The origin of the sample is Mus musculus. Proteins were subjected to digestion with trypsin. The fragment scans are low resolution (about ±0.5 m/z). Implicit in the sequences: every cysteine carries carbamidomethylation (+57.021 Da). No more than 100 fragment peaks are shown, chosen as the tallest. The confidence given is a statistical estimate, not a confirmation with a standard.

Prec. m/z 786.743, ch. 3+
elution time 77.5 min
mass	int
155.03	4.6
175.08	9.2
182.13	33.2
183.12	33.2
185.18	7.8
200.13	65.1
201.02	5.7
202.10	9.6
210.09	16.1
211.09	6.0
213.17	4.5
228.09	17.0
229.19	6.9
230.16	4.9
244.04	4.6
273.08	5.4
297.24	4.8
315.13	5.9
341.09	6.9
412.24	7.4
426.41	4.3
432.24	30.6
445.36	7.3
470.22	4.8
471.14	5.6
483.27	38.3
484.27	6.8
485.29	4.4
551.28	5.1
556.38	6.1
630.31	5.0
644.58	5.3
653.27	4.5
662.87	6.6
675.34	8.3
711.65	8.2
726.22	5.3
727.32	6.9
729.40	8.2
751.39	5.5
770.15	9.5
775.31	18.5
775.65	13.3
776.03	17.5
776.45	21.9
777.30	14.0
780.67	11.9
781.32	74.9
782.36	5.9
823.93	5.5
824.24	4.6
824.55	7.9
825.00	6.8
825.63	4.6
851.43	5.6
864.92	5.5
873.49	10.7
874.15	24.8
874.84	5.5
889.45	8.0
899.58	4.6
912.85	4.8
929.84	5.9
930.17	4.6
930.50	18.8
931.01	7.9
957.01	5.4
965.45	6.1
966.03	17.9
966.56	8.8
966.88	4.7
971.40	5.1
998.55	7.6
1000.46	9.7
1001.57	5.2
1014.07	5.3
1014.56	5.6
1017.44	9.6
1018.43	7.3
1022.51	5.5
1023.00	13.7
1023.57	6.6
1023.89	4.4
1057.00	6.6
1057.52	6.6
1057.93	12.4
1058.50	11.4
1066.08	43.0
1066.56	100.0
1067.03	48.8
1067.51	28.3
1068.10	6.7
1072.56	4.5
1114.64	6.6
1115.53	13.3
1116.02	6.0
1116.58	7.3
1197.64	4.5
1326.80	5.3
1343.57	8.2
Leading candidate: QVSNAIVRFPNDQLTKDQER, 0.99
Mods: none | Formula: C100H164N32O34 | Calculated mass: 2357.2088 Da | Explained intensity: 33% | Bonds covered: 12 of 19 | Protein's organism: Mus musculus | Stretches of unproven order: Q1-V2, N4-A5, R8-F9, P10-D12, K16-D17, Q18-E19
Fragment assignments: y1 at 175.08; a2 at 200.13; b2-H2O at 210.09; b2 at 228.09; b3-H2O at 297.24; b3 at 315.13; y3 at 432.24; b5-NH3 at 483.27; b5-NH3 isotope at 484.27; y5 at 675.34; y6 at 776.45; y6 isotope at 777.30; y13 2+ at 823.93; b8-NH3 at 851.43; y14 2+ at 873.49; y7 at 889.45; y15 2+ at 930.17; b9-NH3 at 998.55; y8-NH3 at 1000.46; y8-NH3 isotope at 1001.57; y8 at 1017.44; y8 isotope at 1018.43; y17 2+ at 1023.00; y18 2+ at 1066.08; y9-H2O at 1114.64; y19 2+ or y9-NH3 at 1115.53; y11 at 1343.57